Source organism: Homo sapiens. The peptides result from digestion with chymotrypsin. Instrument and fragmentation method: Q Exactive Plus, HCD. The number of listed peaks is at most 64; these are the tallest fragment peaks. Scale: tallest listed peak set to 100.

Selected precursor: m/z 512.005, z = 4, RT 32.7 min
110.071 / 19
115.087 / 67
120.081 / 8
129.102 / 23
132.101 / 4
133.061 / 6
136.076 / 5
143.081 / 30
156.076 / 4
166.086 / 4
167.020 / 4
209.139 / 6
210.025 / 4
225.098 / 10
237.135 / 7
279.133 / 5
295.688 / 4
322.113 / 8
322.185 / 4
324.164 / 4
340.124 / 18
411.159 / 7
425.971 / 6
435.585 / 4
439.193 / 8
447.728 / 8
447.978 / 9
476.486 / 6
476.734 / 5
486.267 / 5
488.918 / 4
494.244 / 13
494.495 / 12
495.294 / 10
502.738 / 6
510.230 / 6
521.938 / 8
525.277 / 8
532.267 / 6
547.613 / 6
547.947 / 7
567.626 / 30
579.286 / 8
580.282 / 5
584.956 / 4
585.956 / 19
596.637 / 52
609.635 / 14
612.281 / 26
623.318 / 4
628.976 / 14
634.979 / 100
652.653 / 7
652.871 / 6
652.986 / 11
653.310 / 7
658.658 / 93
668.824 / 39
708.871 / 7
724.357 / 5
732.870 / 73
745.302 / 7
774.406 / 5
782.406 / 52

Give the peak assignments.
166.086 [y1]; 322.185 [y2]; 579.286 [y5]; 532.267 [y9 2+]; 612.281 [y10 2+]; 668.824 [y11 2+]; 732.870 [y12 2+]; 488.918 [y12 3+]; 782.406 [y13 2+]; 521.938 [y13 3+]; 567.626 [y14 3+]; 596.637 [y15 3+]; 447.728 [y15 4+]; 634.979 [y16 3+]; 476.486 [y16 4+]; 658.658 [y17 3+]; 494.244 [y17 4+]; 143.081 [b2]; 724.357 [y12-NH3 2+]; 115.087 [a2]; 209.139 [int HV-CO]; 225.098 [int SH]; 237.135 [int HV]; 322.113 [int DSH-H2O]; 324.164 [int SHV]; 340.124 [int DSH]; 411.159 [int ADSH]; 439.193 [int DSHV]; 110.071 [Imm-H]; 120.081 [Imm-F]; 447.978 [y15 4+ iso1]; 476.734 [y16 4+ iso1]; 494.495 [y17 4+ iso1]

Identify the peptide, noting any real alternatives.
AADSHVKIC[Carbamidomethyl]QRAEGAERF (99%)